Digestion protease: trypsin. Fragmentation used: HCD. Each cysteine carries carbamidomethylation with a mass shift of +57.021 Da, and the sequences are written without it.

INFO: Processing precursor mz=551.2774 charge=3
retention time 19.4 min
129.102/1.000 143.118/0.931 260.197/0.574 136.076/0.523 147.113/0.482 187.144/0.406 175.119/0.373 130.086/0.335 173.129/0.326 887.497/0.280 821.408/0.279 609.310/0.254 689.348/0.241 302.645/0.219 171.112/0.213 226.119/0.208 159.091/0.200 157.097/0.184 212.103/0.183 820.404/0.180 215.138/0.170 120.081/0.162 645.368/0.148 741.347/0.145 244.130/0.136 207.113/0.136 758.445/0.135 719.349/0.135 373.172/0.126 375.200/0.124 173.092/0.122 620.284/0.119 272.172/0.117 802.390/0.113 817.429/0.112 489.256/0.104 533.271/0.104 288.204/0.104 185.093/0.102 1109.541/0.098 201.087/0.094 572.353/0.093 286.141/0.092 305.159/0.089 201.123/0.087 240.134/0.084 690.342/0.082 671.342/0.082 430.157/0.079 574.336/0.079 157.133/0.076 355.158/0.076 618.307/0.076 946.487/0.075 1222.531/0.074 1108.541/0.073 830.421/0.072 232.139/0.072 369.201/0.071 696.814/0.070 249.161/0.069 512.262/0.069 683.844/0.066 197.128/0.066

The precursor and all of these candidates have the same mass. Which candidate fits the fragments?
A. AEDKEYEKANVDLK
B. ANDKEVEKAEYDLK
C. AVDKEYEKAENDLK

Answer: C (AVDKEYEKAENDLK). Matching the b and y ions to the spectrum gives 4 for A, 3 for B and 12 for C.

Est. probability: 0.99
Matched peaks:
y1-H2O	129.102
y1-NH3	130.086
imm. Y	136.076
a2	143.118
y1	147.113
b2	171.112
y2	260.197
b3	286.141
int. DKE-H2O	355.158
int. DKE	373.172
int. AEND	430.157
y5	618.307
y6-H2O	671.342
y11^2	683.844
y6	689.348
b12^2	696.814
y12^2	741.347
y7	817.429
y8	946.487
y9	1109.541